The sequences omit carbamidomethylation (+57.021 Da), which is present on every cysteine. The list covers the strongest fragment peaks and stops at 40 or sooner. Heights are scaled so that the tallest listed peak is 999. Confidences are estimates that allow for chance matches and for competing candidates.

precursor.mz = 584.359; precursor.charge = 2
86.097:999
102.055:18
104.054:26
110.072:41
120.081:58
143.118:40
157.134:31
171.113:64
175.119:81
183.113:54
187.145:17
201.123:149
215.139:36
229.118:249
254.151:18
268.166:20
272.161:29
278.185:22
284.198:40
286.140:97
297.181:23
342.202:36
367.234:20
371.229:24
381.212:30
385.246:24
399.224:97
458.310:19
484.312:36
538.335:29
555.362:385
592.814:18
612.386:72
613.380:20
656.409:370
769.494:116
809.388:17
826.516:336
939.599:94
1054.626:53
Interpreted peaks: y1 175.119 | y4 458.310 | y5 555.362 | y5²⁺ 278.185 | y6 656.409 | y7 769.494 | y7²⁺ 385.246 | y8 826.516 | y9 939.599 | y10 1054.626 | b2 229.118 | b3 342.202 | b4 399.224 | y5-NH3 538.335 | b4-H2O 381.212 | a2 201.123 | a4 371.229 | int(LG-CO) 143.118 | int(LG) 171.113 | int(IT-CO) 187.145 | int(IT) 215.139 | int(GIT-H2O) 254.151 | int(PGL) 268.166 | int(GIT) 272.161 | int(LGI) 284.198 | int(DLG) 286.140 | imm. L/I 86.097
Proposed peptide: LDLGITPGLLR
Chance of being right: 0.99
PTMs: none; Molecular formula: C53H94N14O15; Theoretical neutral mass: 1166.7023 Da; Explained intensity: 89%; Cleavages seen: 8 of 10; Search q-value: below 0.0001; Species: Paracoccus denitrificans; Order taken from the database: G8-L10

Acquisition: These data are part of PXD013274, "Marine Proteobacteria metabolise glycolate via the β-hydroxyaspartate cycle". Biological source: Paracoccus denitrificans PD1222. Conditions of this sample: strain: PD1222; material: cells; time: mid-exponential phase; extract: SDS lysate, tryptic peptides (SP3). The protease here was trypsin. The spectra were recorded on Q Exactive.